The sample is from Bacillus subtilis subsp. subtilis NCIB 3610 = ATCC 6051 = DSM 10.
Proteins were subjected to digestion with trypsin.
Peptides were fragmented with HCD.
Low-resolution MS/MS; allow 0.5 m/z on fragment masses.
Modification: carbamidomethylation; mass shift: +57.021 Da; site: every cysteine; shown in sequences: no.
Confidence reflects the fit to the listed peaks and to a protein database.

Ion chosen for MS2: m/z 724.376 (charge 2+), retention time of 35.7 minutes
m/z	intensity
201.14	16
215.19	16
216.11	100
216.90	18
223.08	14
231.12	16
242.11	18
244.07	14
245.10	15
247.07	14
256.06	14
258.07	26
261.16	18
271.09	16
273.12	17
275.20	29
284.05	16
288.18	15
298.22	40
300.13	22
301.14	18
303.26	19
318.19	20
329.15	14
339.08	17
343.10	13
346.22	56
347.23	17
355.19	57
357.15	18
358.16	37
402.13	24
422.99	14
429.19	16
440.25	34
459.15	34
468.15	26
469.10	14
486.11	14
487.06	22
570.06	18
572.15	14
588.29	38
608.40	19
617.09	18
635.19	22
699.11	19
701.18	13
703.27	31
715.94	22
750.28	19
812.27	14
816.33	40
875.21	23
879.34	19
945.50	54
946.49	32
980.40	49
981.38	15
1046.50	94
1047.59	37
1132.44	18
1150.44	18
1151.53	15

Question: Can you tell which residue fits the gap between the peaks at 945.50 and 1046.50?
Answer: Gap: 101.00 | Match: threonine (T) | Residue mass: 101.05

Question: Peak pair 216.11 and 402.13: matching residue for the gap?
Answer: Gap 186.02: tryptophan (W), residue mass 186.08.

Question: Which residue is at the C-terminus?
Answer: K, lysine.

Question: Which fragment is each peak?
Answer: b(2) (216.11), y(2) (275.20), y(3)-NH3 (329.15), y(3) (346.22), b(3) (402.13), y(4) (459.15), b(4)-NH3 (486.11), y(5) (588.29), y(6) (703.27), y(7) (816.33), y(8) (945.50), y(8) isotope (946.49), y(9) (1046.50), y(9) isotope (1047.59)

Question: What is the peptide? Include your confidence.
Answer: TNWTEIDEIAKK
ID confidence: confident, 99%